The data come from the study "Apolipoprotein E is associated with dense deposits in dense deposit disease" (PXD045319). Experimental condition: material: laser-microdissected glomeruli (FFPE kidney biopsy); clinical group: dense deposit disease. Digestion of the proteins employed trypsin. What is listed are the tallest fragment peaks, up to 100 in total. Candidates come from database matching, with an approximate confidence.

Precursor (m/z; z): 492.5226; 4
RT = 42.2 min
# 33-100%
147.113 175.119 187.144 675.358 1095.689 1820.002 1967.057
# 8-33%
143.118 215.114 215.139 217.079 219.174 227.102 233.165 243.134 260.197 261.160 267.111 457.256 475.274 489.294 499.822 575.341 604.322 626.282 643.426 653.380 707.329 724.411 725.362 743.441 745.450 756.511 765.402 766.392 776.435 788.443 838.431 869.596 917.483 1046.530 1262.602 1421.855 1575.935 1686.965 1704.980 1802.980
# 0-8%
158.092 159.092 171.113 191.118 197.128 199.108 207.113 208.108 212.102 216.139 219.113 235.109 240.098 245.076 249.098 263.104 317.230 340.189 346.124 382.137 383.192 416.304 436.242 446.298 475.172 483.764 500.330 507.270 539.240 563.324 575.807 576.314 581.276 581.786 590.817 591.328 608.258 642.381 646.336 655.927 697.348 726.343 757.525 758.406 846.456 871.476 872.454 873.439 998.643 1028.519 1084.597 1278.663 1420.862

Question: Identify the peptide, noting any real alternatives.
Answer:
1. FDEHQSKPEILNLVK[Methyl]R, 90%

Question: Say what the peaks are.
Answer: y1-NH3 (158.09) | y1 (175.12) | a2 (235.11) | b2 (263.10) | y2 (317.23) | int(PEI) (340.19) | int(DEH) (382.14) | y3 (416.30) | y8++ (499.82) | y5 (643.43) | y6 (756.51) | y7 (869.60) | y8 (998.64) | y9 (1095.69) | y12-H2O (1420.86) | y12-NH3 (1421.86) | y13 (1575.94) | y14-H2O (1686.97) | y14 (1704.98) | y15-NH3 (1802.98) | y15 (1820.00)

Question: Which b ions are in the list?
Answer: b2.

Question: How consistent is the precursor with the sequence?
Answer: A theoretical m/z of 492.5232 puts the error at -1.2 ppm.

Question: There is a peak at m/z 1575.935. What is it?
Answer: Peak at m/z 1575.935, assigned y13: the last 13 residues (HQSKPEILNLVKR), charge 1+.

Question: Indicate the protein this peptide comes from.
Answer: Collagen alpha-3(VI) chain (COL6A3, P12111), residues 890 to 905.